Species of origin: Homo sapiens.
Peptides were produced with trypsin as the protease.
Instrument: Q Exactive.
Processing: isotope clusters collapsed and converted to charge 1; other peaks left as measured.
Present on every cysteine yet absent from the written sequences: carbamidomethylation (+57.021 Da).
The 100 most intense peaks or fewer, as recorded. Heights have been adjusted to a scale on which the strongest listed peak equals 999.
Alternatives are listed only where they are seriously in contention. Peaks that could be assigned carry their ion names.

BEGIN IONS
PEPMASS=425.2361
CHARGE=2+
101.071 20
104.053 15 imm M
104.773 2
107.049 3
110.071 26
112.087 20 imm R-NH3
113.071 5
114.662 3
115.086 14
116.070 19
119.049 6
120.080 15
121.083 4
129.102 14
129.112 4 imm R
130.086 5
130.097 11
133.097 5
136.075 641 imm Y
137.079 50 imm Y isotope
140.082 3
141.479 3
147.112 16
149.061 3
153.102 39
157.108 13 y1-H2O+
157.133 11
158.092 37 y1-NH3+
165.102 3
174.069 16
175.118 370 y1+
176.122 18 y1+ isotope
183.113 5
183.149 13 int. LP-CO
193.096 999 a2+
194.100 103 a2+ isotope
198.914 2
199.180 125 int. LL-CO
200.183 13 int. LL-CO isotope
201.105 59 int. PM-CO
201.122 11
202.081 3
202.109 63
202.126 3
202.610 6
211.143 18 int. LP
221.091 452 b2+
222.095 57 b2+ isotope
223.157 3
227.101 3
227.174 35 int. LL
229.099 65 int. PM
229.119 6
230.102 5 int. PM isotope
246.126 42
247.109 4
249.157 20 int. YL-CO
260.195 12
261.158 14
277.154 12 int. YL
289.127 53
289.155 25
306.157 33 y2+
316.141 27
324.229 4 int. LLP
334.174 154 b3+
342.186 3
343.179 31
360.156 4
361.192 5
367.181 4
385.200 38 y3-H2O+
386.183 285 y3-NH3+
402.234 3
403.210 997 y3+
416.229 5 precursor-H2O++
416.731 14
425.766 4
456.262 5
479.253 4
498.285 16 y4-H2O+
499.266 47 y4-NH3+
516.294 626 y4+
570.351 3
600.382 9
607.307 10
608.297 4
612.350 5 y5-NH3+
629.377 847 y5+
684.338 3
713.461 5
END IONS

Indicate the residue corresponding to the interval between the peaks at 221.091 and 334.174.
A residue mass of 113.084, that of leucine or isoleucine (L/I), matches the observed gap of 113.083.

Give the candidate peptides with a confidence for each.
{"GYLLPMR": "very high"}

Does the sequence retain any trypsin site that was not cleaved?
It has none.

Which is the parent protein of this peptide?
Synaptotagmin-like protein 4 (SYTL4, Q96C24), residues 553 to 559.